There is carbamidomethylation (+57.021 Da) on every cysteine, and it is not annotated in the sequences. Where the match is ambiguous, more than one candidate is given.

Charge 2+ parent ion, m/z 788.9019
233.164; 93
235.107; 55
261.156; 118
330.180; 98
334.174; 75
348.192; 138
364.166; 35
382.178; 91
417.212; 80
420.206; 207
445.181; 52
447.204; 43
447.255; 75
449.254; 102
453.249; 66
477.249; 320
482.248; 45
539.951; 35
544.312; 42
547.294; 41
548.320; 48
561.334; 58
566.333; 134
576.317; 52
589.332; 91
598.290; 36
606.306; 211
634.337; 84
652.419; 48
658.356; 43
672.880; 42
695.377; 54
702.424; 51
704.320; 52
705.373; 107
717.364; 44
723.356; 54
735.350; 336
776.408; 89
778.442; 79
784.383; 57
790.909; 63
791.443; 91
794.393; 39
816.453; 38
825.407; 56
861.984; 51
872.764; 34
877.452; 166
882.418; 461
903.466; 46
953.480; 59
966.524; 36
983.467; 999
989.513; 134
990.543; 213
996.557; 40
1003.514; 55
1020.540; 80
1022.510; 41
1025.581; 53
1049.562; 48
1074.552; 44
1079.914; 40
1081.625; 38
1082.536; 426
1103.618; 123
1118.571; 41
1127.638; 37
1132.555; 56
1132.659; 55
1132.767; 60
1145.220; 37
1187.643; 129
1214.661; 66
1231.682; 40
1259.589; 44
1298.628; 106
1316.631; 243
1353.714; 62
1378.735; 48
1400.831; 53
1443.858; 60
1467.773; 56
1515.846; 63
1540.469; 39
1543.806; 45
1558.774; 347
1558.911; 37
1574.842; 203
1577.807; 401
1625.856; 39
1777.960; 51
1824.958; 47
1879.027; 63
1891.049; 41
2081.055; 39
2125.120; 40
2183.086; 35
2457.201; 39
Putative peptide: LFSFVTFESVGESK
How sure: firm, 99%
Molecular formula: C74H109N15O23
Precursor mass error: +4.5 ppm
Matched intensity: 43%
Bonds covered: 8 of 13
Source protein: Exportin-5 (Xpo5, Q924C1)
Protein positions: 577-590
Precursor neutral mass: 1575.789 Da
Assigned peaks: 233.164 -> a2+ | 235.107 -> int. FS | 261.156 -> b2+ | 330.180 -> b3-H2O+ | 334.174 -> int. SFV | 348.192 -> b3+ | 364.166 -> int. FSF-H2O | 382.178 -> int. FSF | 420.206 -> y4+ | 477.249 -> b4-H2O+ | 576.317 -> b5-H2O+ | 606.306 -> y6+ | 695.377 -> b6+ | 723.356 -> y13-H2O++ | 735.350 -> y7+ | 882.418 -> y8+ | 953.480 -> b8-H2O+ | 983.467 -> y9+ | 1082.536 -> y10+ | 1298.628 -> y12-H2O+ | 1316.631 -> y12+

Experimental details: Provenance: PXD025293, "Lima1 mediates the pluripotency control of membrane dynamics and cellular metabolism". The sample derives from Mus musculus. The study examines the role of Lima1 in mouse embryos and pluripotent stem cells, including its control by the naive pluripotency circuit and its function in membrane blebbing and mitochondrial energetics. This proteomics dataset identifies potential Lima1 interactors by proximity-dependent biotinylation followed by enrichment of biotinylated peptides. Recorded for this sample: treatment: proximity-dependent biotinylation of Lima1 interactors; extract: anti-biotin antibody enrichment of biotinylated peptides. Proteolytic enzyme: trypsin. Mass spectrometer: timsTOF Pro. Fragment peaks have been charge-reduced to 1+ wherever their charge could be determined.